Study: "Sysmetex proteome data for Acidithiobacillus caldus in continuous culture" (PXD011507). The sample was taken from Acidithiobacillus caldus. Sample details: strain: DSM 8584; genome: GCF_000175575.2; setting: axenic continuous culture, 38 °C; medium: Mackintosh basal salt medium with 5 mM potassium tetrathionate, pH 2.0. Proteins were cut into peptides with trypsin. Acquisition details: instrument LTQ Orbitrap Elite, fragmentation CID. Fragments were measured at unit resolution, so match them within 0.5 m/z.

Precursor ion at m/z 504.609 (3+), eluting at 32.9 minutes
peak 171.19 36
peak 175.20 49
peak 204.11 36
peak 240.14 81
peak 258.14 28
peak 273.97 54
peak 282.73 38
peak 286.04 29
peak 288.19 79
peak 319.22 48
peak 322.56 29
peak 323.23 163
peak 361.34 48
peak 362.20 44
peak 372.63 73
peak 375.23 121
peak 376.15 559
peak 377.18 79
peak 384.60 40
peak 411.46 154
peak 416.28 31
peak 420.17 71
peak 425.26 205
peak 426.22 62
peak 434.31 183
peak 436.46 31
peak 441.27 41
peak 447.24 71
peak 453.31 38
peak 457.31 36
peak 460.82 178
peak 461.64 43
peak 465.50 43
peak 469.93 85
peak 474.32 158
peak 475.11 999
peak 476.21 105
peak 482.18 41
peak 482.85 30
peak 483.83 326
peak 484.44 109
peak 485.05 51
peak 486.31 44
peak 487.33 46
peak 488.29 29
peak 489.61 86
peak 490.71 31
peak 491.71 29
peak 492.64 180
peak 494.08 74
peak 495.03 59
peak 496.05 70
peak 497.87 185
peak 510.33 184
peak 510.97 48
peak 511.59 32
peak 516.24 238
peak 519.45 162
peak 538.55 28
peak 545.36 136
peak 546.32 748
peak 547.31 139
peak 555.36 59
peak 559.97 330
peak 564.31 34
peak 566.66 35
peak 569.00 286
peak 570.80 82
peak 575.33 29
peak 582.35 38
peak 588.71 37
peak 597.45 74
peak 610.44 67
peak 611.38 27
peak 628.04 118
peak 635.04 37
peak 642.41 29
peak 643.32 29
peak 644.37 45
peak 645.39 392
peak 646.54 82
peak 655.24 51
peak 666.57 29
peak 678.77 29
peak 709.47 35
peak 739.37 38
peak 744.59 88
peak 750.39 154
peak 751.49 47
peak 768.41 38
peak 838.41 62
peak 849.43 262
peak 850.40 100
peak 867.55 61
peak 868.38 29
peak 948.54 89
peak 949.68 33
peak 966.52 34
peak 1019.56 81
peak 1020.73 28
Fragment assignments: 204.11 -> y2, 240.14 -> b2-H2O, 258.14 -> b2, 319.22 -> y3, 323.23 -> y7++, 376.15 -> y4, 377.18 -> y4 13C, 425.26 -> b8-H2O++, 434.31 -> b8++, 475.11 -> y5, 476.21 -> y5 13C, 483.83 -> b9++, 510.33 -> b10-H2O++, 519.45 -> b10++, 546.32 -> y6, 547.31 -> y6 13C, 559.97 -> b11-H2O++, 569.00 -> b11++, 582.35 -> b5, 628.04 -> y13++, 645.39 -> y7, 646.54 -> y7 13C, 744.59 -> y8, 750.39 -> b7-H2O, 751.49 -> b7-H2O 13C, 768.41 -> b7, 849.43 -> b8-H2O, 850.40 -> b8-H2O 13C, 867.55 -> b8, 868.38 -> b8 13C, 948.54 -> b9-H2O, 949.68 -> b9-H2O 13C, 966.52 -> b9, 1019.56 -> b10-H2O, 1020.73 -> b10-H2O 13C
Call: EKPVQGEVVAVGN(deam)GK - 0.98
Matched intensity: 61%
Species: Acidithiobacillus caldus
Order taken from the database: E1-K2, P3-Q5, G6-E7, G14-K15